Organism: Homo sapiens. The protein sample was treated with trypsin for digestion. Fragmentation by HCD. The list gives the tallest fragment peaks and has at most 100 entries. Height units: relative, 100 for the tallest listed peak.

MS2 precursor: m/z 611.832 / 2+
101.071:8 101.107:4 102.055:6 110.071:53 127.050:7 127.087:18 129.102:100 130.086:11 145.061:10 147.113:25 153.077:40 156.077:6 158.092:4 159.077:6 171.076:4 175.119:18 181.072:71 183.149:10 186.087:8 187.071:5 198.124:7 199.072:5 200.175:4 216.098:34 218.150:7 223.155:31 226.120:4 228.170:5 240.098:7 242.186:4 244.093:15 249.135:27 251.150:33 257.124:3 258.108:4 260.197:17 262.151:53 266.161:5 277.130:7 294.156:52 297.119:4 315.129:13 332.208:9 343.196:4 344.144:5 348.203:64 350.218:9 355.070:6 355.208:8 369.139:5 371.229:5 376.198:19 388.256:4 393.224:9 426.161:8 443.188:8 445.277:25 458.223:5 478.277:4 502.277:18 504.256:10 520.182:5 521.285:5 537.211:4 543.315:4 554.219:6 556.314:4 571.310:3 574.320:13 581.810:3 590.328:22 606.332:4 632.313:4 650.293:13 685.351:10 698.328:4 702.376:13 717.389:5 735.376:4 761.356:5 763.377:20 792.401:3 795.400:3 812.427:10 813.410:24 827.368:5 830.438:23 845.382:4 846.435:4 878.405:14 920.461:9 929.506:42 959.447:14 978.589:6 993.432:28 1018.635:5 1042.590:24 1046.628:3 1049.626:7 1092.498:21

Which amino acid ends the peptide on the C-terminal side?
Lysine, symbol K.

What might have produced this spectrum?
[+43.0058]-HLVQQEGQLK, 99%

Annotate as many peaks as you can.
| m/z | ion |
|---|---|
| 129.102 | y(1)-H2O+ |
| 181.072 | b(1)+ |
| 110.071 | imm. H |
| 294.156 | b(2)+ |
| 929.506 | y(8)+ |
| 153.077 | a(1)+ |
| 445.277 | y(4)+ |
| 147.113 | y(1)+ |
| 1042.590 | y(9)+ |
| 813.410 | y(7)-NH3+ |
| 830.438 | y(7)+ |
| 260.197 | y(2)+ |
| 315.129 | internal-QEG |
| 574.320 | y(5)+ |
| 702.376 | y(6)+ |
| 130.086 | y(1)-NH3+ |
| 685.351 | y(6)-NH3+ |
| 504.256 | b(4)-NH3+ |
| 812.427 | y(7)-H2O+ |
| 393.224 | b(3)+ |
| 443.188 | internal-QQEG |
| 101.071 | imm. Q |
| 102.055 | imm. E |
| 371.229 | y(3)-NH3+ |
| 521.285 | b(4)+ |
| 266.161 | a(2)+ |
| 761.356 | b(6)-NH3+ |
| 297.119 | internal-QEG-H2O |
| 242.186 | y(2)-H2O+ |
| 388.256 | y(3)+ |
| 101.107 | imm. K |
| 556.314 | y(5)-H2O+ |
| 632.313 | b(5)-NH3+ |

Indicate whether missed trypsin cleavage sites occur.
Missed sites: 0.

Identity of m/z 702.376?
m/z 702.376 corresponds to y(6)+, i.e. the last 6 residues (QEGQLK), charge 1+.

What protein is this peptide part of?
Involucrin (IVL, P07476), residues 395 to 404.